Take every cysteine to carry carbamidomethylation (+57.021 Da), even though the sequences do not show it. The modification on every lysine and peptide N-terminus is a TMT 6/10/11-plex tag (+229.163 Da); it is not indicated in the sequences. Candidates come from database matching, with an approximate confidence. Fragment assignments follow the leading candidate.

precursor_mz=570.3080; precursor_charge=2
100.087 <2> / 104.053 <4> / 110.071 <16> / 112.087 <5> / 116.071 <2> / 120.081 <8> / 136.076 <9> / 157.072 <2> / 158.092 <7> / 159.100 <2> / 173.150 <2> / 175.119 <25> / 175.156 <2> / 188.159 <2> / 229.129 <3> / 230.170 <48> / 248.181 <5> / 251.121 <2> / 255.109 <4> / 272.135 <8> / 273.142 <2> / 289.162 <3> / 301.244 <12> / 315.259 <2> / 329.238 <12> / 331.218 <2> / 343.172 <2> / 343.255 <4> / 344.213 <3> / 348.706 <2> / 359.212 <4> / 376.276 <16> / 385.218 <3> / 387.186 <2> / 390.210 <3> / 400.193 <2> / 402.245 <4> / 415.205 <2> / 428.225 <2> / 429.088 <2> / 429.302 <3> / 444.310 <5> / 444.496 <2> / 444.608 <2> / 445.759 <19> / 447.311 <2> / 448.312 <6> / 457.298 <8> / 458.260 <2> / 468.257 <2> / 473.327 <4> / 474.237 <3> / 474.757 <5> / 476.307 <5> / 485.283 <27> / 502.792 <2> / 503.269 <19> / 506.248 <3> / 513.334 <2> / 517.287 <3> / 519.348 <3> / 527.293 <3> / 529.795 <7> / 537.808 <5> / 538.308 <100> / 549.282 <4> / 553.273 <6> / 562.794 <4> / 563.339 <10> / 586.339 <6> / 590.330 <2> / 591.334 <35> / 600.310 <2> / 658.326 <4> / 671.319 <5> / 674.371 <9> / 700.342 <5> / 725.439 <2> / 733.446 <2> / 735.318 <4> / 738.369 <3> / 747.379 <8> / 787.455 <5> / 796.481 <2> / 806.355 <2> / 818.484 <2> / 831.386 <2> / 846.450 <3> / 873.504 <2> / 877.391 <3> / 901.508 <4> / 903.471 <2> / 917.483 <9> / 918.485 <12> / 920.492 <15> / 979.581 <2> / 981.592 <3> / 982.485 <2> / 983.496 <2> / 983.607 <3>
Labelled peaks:
mz,ion
175.12,y1
289.16,y2
402.25,y3
549.28,y4
329.24,b1
476.31,b2
591.33,b3
738.37,b4
158.09,y1-NH3
272.14,y2-NH3
385.22,y3-NH3
485.28,y4-CH4SO
600.31,y5-CH4SO
747.38,y6-CH4SO
674.37,b4-CH4SO
787.46,b5-CH4SO
301.24,a1
448.31,a2
563.34,a3
538.31,prec-CH4SO++
104.05,imm. M
112.09,imm. R-NH3
120.08,imm. F
230.17,cleaved tag
Interpretation: VFDM(ox)LNR
Confidence in the match: 0.99
Could also be: none in contention
Modifications: oxidation on M4
Elemental formula: C47[13C]4H83N12[15N]O14S
Mass error: +0.6 ppm
Backbone bonds with an ion: 6 of 6
Precursor neutral mass: 1138.601 Da
Residues whose order the peaks leave open: none

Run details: The sample comes from Rattus norvegicus. Experimental condition: strain: INS-1E; material: cell lysate; medium: Krebs-Ringer bicarbonate HEPES buffer; multiplexed conditions: high glucose 16.7 mM and low glucose 2.5 mM at 5, 30 and 60 min. Peptides were produced with trypsin as the protease. The instrument used was LTQ Orbitrap Elite.